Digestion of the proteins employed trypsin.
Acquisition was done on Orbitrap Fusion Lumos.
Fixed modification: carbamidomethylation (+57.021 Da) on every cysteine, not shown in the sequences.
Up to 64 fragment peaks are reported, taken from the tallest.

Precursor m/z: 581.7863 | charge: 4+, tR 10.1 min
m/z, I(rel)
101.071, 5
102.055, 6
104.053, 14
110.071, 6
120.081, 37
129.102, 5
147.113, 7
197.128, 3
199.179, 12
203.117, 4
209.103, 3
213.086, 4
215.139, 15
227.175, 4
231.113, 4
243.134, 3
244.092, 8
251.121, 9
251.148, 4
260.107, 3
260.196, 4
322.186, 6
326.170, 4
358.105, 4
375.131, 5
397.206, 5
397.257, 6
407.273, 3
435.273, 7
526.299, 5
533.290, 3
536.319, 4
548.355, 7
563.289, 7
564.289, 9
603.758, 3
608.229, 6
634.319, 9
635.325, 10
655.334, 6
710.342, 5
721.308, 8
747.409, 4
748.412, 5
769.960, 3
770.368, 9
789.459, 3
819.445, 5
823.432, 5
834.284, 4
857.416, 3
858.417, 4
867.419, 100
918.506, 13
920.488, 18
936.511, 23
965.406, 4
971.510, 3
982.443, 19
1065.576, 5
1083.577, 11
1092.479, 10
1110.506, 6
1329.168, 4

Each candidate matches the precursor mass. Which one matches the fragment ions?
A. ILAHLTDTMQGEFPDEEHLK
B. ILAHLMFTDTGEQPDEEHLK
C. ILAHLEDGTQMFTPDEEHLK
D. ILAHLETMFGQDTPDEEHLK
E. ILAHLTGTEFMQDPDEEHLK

Answer: E

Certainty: 0.99
Assignments: imm(Q) (101.07) | imm(E) (102.06) | imm(M) (104.05) | imm(H) (110.07) | imm(F) (120.08) | y1-18 (129.10) | y1 (147.11) | internal LT-18 (197.13) | a2 (199.18) | internal AH (209.10) | internal DP (213.09) | internal LT (215.14) | b2 (227.18) | internal QD (244.09) | internal HL (251.15) | internal MQ (260.11) | y2 (260.20) | internal LAH (322.19) | internal MQD (375.13) | y3 (397.26) | a4 (407.27) | b4 (435.27) | y4 (526.30) | b10-18^2+ (533.29) | b5 (548.36) | internal PDEEH (608.23) | y5 (655.33) | y6 (770.37) | b8-18 (789.46) | y7 (867.42) | b9-18 (918.51) | b9 (936.51) | y8 (982.44) | b10-18 (1065.58) | b10 (1083.58) | y9 (1110.51)